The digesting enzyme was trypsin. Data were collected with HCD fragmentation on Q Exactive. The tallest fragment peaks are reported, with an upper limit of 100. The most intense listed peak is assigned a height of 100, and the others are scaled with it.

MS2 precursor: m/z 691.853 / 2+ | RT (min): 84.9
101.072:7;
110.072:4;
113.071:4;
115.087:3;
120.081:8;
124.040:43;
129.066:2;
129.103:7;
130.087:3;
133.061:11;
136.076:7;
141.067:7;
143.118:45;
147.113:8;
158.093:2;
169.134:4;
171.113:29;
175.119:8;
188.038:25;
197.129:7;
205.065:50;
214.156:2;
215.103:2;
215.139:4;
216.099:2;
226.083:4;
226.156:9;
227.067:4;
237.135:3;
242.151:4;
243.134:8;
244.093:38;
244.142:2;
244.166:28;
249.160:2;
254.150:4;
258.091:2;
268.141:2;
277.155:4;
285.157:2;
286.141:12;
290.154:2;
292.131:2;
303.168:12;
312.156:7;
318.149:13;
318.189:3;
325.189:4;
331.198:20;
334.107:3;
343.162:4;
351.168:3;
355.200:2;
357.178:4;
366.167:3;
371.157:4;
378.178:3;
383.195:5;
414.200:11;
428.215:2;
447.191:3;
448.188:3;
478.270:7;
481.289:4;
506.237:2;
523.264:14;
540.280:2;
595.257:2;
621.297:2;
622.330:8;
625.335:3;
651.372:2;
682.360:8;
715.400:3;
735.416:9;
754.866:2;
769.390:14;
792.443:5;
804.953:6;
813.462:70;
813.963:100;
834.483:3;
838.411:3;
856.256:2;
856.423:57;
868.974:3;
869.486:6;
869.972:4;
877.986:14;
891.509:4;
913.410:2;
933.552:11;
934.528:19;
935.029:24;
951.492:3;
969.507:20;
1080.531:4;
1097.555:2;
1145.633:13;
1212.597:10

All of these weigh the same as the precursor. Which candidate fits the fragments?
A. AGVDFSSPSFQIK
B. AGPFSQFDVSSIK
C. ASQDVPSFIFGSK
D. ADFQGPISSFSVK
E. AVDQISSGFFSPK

Choose E, AVDQISSGFFSPK.

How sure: 99%
Fragment matches:
147.113: y1
244.166: y2
331.198: y3
478.270: y4
625.335: y5
682.360: y6
769.390: y7
856.423: y8
969.507: y9
1097.555: y10
1212.597: y11
171.113: b2
286.141: b3
414.200: b4
129.103: y1-H2O
130.087: y1-NH3
226.156: y2-H2O
838.411: y8-H2O
951.492: y9-H2O
1080.531: y10-NH3
540.280: y10-H2O^2
143.118: a2
292.131: internal-SGF
343.162: internal-VDQ
357.178: internal-DQI
101.072: Imm-Q
120.081: Imm-F